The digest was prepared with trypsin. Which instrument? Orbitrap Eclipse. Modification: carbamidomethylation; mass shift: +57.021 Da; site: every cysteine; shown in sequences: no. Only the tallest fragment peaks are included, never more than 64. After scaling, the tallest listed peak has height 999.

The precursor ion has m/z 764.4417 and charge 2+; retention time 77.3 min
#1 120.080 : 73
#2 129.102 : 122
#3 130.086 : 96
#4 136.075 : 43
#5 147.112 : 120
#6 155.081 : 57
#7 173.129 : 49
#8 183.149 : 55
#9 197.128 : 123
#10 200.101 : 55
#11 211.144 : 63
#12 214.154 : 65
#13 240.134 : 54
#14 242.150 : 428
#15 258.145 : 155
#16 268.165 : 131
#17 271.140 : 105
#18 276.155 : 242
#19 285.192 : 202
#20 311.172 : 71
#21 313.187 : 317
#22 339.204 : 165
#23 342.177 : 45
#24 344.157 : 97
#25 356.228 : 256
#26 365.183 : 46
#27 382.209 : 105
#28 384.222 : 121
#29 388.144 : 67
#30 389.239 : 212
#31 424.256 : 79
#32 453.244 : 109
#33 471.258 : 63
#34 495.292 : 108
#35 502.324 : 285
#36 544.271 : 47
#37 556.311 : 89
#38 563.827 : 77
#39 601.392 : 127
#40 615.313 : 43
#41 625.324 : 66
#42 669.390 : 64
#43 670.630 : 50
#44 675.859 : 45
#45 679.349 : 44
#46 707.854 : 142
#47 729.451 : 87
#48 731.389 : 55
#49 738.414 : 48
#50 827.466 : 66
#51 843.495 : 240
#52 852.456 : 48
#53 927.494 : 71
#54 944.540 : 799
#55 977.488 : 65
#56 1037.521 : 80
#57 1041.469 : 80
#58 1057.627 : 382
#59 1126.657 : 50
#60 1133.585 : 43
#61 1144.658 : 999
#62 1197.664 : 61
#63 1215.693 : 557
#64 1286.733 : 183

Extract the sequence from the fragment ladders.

The precursor has m/z 764.4417 and charge 2+, which gives a neutral mass of 1526.869 Da.

We read the y series from the C-terminus, starting from water plus a proton (19.018):
y1 147.112: +128.094 = K
y2 276.155: +129.043 = E
y3 389.239: +113.084 = L/I
y4 502.324: +113.085 = L/I
y5 601.392: +99.068 = V
y6 729.451: +128.059 = Q
y7 843.495: +114.044 = N
y8 944.540: +101.045 = T
y9 1057.627: +113.087 = L/I
y10 1144.658: +87.031 = S
y11 1215.693: +71.035 = A
y12 1286.733: +71.040 = A
Taking the last y ion from MH+ leaves 241.14 = a gap consistent with L/I + Q

The b-ion series, read from the N-terminus, with a start of 1.007 (one proton):
b ion 242.150: +241.143 = a gap consistent with L/I + Q
b ion 313.187: +71.037 = A
b ion 384.222: +71.035 = A
b ion 471.258: +87.036 = S
b ion 927.494: +456.236 = a gap, not read here

What the steps support is <gap 241.143>AASLTNQVLLEK; they leave the rest open. L is written for L/I.

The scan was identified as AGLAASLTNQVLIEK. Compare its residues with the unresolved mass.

AGL accounts for the 241.143 gap (calc. 241.143).
Total: 1526.867 Da calculated, 1526.869 Da from the precursor.

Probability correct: 99%
Labelled peaks:
147.112 y1
276.155 y2
389.239 y3
502.324 y4
601.392 y5
729.451 y6
843.495 y7
944.540 y8
1057.627 y9
1144.658 y10
1215.693 y11
1286.733 y12
242.150 b3
313.187 b4
384.222 b5
471.258 b6
927.494 b10
129.102 y1-18
130.086 y1-17
258.145 y2-18
1126.657 y10-18
563.827 y10-18^2+
453.244 b6-18
214.154 a3
285.192 a4
356.228 a5
342.177 int NQV
344.157 int TNQ